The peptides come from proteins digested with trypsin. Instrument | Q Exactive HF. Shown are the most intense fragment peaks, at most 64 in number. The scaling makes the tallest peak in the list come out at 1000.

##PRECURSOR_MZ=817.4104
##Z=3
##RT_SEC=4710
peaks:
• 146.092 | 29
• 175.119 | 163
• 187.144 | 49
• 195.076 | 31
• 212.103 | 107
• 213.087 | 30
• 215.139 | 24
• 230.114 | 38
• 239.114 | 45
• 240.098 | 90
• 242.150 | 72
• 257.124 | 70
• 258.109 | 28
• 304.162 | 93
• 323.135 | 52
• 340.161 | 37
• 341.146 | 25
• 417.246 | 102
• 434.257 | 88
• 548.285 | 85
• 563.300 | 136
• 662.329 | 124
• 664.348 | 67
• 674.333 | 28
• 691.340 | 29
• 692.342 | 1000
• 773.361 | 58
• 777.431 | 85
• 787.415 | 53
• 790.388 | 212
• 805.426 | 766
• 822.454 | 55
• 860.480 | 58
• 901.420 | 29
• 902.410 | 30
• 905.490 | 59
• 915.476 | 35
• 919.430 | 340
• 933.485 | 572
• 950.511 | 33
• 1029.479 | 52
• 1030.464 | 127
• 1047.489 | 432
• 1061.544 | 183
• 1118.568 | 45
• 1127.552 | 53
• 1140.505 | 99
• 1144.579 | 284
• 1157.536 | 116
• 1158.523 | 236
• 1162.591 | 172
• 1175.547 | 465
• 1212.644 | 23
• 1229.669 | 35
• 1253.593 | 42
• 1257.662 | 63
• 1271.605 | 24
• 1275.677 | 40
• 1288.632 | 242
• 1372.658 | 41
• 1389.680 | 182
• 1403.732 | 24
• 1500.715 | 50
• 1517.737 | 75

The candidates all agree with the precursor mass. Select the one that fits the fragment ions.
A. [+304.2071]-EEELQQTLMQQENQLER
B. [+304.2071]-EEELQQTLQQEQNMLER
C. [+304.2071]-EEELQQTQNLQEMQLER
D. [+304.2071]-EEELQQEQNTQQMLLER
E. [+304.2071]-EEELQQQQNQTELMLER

Choice B ([+304.2071]-EEELQQTLQQEQNMLER). b and y ions matched to peaks: 15 for A, 21 for B, 13 for C, 11 for D and 12 for E.

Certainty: 99%
Ions assigned: 175.119 is y1, 187.144 is int. TL-CO, 212.103 is int. QT-H2O, 215.139 is int. TL, 230.114 is int. QT, 240.098 is int. QE-H2O, 242.150 is int. LQ, 257.124 is int. QQ, 258.109 is int. QE, 304.162 is y2, 417.246 is y3, 434.257 is b1, 548.285 is y4, 563.300 is b2, 662.329 is y5, 664.348 is a3, 674.333 is b3-H2O, 692.342 is b3, 773.361 is y6-NH3, 777.431 is a4, 787.415 is b4-H2O, 790.388 is y6, 805.426 is b4, 901.420 is y7-H2O, 902.410 is y7-NH3, 905.490 is a5, 915.476 is b5-H2O, 919.430 is y7, 933.485 is b5, 1029.479 is y8-H2O, 1030.464 is y8-NH3, 1047.489 is y8, 1061.544 is b6, 1144.579 is b7-H2O, 1157.536 is y9-H2O, 1158.523 is y9-NH3, 1162.591 is b7, 1175.547 is y9, 1257.662 is b8-H2O, 1271.605 is y10-NH3, 1275.677 is b8, 1288.632 is y10, 1372.658 is y11-NH3, 1389.680 is y11, 1403.732 is b9, 1500.715 is y12-NH3, 1517.737 is y12